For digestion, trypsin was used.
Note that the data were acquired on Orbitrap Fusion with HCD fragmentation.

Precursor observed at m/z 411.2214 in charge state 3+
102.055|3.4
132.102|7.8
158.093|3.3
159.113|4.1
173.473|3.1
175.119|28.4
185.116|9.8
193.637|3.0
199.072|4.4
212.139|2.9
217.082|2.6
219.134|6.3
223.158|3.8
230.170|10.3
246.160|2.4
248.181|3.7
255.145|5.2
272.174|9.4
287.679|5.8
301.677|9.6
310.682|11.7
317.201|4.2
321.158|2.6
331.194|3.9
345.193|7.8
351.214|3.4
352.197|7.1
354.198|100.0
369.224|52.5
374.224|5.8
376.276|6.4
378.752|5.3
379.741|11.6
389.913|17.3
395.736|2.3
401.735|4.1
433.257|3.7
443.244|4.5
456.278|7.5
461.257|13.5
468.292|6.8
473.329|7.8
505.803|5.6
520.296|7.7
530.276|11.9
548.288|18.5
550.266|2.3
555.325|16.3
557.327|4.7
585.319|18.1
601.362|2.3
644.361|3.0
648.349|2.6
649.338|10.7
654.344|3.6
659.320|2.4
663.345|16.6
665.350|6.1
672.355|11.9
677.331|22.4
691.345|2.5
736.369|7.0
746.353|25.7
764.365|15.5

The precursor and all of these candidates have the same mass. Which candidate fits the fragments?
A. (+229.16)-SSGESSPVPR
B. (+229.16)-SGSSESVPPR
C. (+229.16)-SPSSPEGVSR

It is B, (+229.16)-SGSSESVPPR.

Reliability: confident
Identified fragments:
369.224  y3
175.119  y1
746.353  b6-H2O
677.331  b5
548.288  b4
555.325  y5
764.365  b6
461.257  b3
530.276  b4-H2O
649.338  a5
230.170  tag ion
185.116  y3 2+
272.174  y2
520.296  a4
352.197  y3-NH3
736.369  a6
468.292  y4
374.224  b2
255.145  y2-NH3
443.244  b3-H2O
199.072  int. SE-H2O
317.201  b1
433.257  a3
351.214  y3-H2O
102.055  imm. E
158.093  y1-NH3
217.082  int. SE
659.320  b5-H2O